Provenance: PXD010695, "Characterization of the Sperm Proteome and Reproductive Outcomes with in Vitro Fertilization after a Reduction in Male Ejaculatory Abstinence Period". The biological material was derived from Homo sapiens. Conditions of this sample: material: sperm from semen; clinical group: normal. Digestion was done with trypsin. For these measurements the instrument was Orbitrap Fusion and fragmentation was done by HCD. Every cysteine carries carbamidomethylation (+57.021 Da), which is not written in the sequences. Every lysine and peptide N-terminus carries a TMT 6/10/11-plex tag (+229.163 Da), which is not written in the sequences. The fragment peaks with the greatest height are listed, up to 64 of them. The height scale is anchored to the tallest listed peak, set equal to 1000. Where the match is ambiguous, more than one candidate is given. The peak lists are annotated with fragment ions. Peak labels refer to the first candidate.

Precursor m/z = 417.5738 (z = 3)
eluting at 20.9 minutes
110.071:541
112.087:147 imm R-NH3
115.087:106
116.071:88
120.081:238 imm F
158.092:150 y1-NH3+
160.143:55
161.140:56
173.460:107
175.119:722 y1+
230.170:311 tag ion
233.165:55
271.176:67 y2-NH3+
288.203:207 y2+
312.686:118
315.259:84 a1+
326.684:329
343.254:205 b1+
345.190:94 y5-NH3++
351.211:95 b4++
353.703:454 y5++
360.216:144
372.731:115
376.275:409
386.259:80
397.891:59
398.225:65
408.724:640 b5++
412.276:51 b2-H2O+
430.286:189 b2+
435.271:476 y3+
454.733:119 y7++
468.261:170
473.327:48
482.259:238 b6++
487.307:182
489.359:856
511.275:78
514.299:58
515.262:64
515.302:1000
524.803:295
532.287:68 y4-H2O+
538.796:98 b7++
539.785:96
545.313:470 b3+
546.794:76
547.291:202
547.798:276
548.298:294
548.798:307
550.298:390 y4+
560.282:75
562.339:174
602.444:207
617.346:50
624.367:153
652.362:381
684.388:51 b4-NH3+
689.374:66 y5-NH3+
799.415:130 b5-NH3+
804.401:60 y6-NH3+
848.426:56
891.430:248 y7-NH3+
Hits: {"LSDRDFLR": 0.99}
Modified residues: only the fixed ones
Calculated mass: 1249.6982 Da
Protein: Dynein axonemal heavy chain 1 (DNAH1, Q9P2D7)
Protein positions: 3258-3265
Taxon: Homo sapiens
Precursor neutral mass: 1249.700 Da
Order not shown by the fragments: none